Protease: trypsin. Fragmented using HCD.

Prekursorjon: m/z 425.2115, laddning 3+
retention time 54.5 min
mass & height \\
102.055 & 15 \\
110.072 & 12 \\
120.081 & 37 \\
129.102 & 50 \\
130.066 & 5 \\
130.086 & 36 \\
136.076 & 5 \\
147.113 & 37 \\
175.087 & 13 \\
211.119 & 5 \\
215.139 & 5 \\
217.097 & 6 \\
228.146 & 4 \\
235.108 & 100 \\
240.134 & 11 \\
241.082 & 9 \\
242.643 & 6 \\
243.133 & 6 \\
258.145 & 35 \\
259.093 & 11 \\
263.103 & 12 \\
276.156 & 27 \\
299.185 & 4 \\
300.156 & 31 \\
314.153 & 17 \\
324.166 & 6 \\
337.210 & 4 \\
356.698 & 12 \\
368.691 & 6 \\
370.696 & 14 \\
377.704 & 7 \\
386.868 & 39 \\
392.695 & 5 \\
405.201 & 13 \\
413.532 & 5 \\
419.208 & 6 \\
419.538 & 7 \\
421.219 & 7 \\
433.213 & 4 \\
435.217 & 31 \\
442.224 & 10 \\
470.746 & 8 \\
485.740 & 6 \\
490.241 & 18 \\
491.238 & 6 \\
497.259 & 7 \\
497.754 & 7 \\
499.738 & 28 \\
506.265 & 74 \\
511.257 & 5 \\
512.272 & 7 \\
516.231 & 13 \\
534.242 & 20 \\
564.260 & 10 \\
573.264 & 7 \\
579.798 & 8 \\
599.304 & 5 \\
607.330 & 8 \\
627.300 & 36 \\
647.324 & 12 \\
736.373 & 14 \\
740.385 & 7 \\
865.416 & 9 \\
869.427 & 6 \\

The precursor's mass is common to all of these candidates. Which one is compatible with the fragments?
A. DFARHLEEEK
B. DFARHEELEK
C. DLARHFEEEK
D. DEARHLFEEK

A fits best. Compare the matched b and y ions: 20 for A, 14 for B, 12 for C and 8 for D.

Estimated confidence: secure
Ions assigned:
mz,ion
235.108,a2+
506.265,y8++
129.102,y1-H2O+
386.868,y9+++
147.113,y1+
120.081,imm. F
627.300,b5+
130.086,y1-NH3+
258.145,y2-H2O+
435.217,b7++
499.738,b8++
276.156,y2+
534.242,y4+
490.241,b4+
314.153,b5++
102.055,imm. E
370.696,b6++
516.231,y4-H2O+
405.201,y3+
110.072,imm. H
647.324,y5+
263.103,b2+
259.093,int. EE
564.260,b9++
241.082,int. EE-H2O
470.746,y7++
579.798,y9++
497.754,y8-NH3++
419.538,precursor-NH3+++
512.272,int. FARH
740.385,b6+
497.259,y8-H2O++
324.166,y5++
419.208,precursor-H2O+++
869.427,b7+
243.133,int. LE
392.695,y6++
215.139,int. LE-CO
599.304,a5+
228.146,int. AR